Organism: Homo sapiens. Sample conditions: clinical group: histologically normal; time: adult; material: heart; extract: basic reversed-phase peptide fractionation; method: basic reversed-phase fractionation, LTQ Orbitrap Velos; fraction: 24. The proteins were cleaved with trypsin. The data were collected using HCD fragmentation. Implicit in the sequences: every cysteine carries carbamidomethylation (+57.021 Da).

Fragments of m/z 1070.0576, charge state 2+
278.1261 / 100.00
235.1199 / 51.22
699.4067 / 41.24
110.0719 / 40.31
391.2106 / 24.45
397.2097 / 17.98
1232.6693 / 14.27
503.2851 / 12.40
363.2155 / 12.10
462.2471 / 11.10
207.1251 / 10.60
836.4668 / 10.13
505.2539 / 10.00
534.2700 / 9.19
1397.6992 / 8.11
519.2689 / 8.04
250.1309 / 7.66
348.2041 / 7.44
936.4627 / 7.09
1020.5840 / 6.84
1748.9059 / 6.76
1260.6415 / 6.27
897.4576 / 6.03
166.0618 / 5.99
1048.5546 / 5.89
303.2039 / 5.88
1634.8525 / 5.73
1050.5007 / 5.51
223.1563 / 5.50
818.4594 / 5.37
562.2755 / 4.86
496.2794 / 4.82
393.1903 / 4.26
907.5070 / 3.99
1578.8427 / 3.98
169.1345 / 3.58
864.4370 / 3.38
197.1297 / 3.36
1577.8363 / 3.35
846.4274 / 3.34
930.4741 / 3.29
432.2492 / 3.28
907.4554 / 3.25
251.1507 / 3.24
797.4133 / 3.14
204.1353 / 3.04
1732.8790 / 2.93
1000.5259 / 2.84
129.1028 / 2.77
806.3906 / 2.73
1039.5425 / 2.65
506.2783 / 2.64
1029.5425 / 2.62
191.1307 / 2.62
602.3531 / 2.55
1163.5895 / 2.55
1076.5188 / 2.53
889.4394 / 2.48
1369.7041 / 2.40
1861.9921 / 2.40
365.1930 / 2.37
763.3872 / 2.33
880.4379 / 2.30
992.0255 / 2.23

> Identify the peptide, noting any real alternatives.
[+43.0058]-PHINGPFTPDLAHPVAEVGK (very high)

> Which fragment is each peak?
204.1353 (y2 +GK) | 303.2039 (y3 +V) | 432.2492 (y4 +E) | 503.2851 (y5 +A) | 602.3531 (y6 +V) | 699.4067 (y7 +P) | 836.4668 (y8 +H) | 907.5070 (y9 +A) | 1020.5840 (y10 +L) | 1232.6693 (y12 +PD) | 1577.8363 (y15 +PFT) | 1634.8525 (y16 +G) | 1748.9059 (y17 +N) | 1861.9921 (y18 +I) | 278.1261 (b2 +[+43.0058]-PH) | 391.2106 (b3 +I) | 505.2539 (b4 +N) | 562.2755 (b5 +G) | 806.3906 (b7 +PF) | 129.1028 (y1-H2O) | 818.4594 (y8-H2O) | 889.4394 (b8-H2O) | 250.1309 (a2) | 363.2155 (a3) | 169.1345 (int PV-CO) | 197.1297 (int PV) | 207.1251 (int HP-CO) | 223.1563 (int HI-CO) | 235.1199 (int HP) | 251.1507 (int HI) | 365.1930 (int HIN) | 397.2097 (int PDLA) | 496.2794 (int PVAEV) | 534.2700 (int PDLAH) | 110.0719 (Imm-H) | 1578.8427 (y15 iso1)